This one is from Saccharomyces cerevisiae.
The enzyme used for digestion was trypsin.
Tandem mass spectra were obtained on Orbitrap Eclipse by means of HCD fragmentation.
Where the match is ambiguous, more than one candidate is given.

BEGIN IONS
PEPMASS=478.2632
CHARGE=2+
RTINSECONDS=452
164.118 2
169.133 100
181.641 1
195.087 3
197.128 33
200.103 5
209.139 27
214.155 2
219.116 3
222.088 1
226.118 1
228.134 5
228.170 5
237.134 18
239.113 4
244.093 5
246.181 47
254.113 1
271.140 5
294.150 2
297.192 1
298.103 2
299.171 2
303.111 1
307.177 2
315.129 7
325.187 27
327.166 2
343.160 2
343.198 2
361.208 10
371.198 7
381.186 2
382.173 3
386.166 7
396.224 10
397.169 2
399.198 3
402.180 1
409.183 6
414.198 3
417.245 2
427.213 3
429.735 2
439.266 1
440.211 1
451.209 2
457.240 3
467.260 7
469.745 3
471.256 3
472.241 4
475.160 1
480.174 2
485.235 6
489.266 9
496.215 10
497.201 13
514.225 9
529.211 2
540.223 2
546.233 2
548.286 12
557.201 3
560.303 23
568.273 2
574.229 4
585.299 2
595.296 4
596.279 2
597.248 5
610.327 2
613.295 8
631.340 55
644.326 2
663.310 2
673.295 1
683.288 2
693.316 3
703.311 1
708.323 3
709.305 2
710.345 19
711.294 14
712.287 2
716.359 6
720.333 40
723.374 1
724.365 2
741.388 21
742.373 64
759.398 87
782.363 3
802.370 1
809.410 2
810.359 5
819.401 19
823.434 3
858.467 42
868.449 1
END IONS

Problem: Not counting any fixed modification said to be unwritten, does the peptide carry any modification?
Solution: No.

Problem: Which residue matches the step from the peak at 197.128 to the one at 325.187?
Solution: The spacing of 128.059 matches glutamine (Q), whose residue mass is 128.059.

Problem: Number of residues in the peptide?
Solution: The peptide has 9 residues.

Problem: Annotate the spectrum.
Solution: 246.181 y2 +VK; 361.208 y3 +D; 489.266 y4 +Q; 560.303 y5 +A; 631.340 y6 +A; 759.398 y7 +Q; 858.467 y8 +V; 429.735 y8²⁺; 197.128 b2 +PV; 325.187 b3 +Q; 396.224 b4 +A; 467.260 b5 +A; 710.345 b7 +QD; 809.410 b8 +V; 228.170 y2-H2O; 343.198 y3-H2O; 471.256 y4-H2O; 472.241 y4-NH3; 741.388 y7-H2O; 742.373 y7-NH3; 371.198 y7-H2O²⁺; 307.177 b3-H2O; 693.316 b7-NH3; 169.133 a2; 297.192 a3; 439.266 a5; 469.745 precursor-NH3²⁺; 200.103 int QA; 228.134 int VQ; 244.093 int QD; 271.140 int QAA; 299.171 int VQA; 315.129 int AQD; 343.160 int QDV; 386.166 int AAQD; 399.198 int QAAQ; 414.198 int AQDV

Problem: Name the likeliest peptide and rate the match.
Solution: PVQAAQDVK
Assignment confidence: 99%

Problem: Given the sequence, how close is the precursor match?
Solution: The computed m/z is 478.2640; the error is therefore -1.7 ppm.